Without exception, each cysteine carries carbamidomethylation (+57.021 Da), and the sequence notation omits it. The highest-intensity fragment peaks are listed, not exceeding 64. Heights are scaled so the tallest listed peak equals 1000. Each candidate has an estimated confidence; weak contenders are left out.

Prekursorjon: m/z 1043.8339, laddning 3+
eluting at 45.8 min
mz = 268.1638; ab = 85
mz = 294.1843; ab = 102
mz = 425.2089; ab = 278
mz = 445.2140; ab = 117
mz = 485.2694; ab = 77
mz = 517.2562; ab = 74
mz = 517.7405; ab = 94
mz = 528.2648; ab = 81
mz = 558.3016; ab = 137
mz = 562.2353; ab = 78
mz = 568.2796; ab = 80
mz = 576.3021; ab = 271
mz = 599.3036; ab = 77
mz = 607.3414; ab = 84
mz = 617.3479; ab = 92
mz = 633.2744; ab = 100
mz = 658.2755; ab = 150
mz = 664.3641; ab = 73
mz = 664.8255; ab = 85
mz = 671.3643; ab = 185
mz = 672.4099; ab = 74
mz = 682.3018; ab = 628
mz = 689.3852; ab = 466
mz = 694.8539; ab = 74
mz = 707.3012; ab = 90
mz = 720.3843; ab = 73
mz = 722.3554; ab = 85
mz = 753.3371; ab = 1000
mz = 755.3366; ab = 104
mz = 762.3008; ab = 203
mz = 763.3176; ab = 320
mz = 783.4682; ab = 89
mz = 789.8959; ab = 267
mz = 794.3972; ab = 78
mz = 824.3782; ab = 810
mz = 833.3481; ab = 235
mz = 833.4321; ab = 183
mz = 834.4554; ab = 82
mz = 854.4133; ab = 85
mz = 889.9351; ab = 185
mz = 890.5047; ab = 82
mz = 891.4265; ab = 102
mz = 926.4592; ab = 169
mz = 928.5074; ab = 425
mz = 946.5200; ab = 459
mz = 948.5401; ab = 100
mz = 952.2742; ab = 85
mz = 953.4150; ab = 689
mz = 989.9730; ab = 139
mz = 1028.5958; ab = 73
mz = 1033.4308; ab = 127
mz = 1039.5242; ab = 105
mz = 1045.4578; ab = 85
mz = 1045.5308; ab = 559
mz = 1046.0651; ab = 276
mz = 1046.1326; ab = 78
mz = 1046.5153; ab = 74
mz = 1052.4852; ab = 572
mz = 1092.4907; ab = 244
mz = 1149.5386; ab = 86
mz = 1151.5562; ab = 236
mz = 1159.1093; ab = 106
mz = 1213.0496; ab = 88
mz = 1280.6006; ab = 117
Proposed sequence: YTPTLLGSIPFMGEAEAAEVVEAAN(deam)AAYDK
Estimated confidence: 85%
Lower-ranked matches: another sequence or form [15%]
Mass error: -3.2 ppm
Explained intensity: 50%
Bond coverage: 11 of 29
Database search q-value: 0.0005
Observed mass: 3128.480 Da
Order not fixed by the main ion series: Y1-L5, G7-S8, P10-A18, N25-K30
Peak identities:
* 753.3371 = y7
* 824.3782 = y8
* 953.4150 = y9
* 682.3018 = y6
* 1052.4852 = y10
* 689.3852 = b6
* 946.5200 = b9
* 928.5074 = b9-H2O
* 576.3021 = b5
* 1092.4907 = y21^2
* 1151.5562 = y11
* 833.4321 = b8
* 1280.6006 = y12
* 517.7405 = y10-H2O^2
* 562.2353 = int PFMGE

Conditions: The sample comes from Flavobacterium sp. F52. Recorded for this sample: strain: DSM2064 (UW101); material: whole cells; medium: minimal A medium with xyloglucan. The protease here was trypsin. Which instrument? Orbitrap Fusion.